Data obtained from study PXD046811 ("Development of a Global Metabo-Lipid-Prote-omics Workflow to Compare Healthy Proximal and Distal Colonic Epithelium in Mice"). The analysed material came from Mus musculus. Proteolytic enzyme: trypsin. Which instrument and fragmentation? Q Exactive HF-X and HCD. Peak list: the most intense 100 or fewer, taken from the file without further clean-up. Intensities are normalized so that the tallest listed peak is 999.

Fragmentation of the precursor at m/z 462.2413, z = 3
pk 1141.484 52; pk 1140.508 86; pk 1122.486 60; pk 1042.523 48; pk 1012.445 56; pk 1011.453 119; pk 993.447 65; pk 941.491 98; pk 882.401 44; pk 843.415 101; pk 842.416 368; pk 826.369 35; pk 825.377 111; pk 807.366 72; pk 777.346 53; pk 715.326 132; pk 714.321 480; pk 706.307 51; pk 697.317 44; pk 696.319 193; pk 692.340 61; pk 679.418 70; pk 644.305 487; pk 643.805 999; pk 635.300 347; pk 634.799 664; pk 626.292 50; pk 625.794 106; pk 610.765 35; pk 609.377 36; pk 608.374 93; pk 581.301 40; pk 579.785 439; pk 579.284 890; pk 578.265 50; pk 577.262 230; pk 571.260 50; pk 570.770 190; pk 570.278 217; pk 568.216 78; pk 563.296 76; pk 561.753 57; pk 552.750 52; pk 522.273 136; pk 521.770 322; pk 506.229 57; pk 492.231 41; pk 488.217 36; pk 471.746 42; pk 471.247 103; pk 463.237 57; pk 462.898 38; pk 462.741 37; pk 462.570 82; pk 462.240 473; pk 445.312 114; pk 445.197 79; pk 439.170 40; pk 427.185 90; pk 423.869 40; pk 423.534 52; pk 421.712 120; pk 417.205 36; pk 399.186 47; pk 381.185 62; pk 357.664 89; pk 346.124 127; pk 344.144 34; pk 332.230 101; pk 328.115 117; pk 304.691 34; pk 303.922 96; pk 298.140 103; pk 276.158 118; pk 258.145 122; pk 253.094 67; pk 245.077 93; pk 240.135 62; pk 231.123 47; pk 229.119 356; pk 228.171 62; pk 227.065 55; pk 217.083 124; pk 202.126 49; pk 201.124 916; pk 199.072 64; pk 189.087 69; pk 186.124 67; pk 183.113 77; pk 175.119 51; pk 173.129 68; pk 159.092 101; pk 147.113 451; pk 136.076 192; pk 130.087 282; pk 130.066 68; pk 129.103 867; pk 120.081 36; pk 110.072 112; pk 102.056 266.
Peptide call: M(ox)KETAEAYLGKK - fairly confident
PTMs: oxidation on M1
Elemental formula: C60H101N15O20S
Calculated mass: 1383.7068 Da
Protein: Endoplasmic reticulum chaperone BiP (Hspa5, P20029)
Order not fixed by the main ion series: M1-T4, G10-K11
Peak assignments: 147.11 [y_1], 332.23 [y_3], 445.31 [y_4], 608.37 [y_5], 304.69 [y_5++], 679.42 [y_6], 506.23 [b_4], 577.26 [b_5], 706.31 [b_6], 777.35 [b_7], 129.10 [y_1-H2O], 130.09 [y_1-NH3], 488.22 [b_4-H2O], 462.24 [parent+++], 102.06 [immonium E], 136.08 [immonium Y], 578.27 [b_5 isotope], 609.38 [y_5 isotope]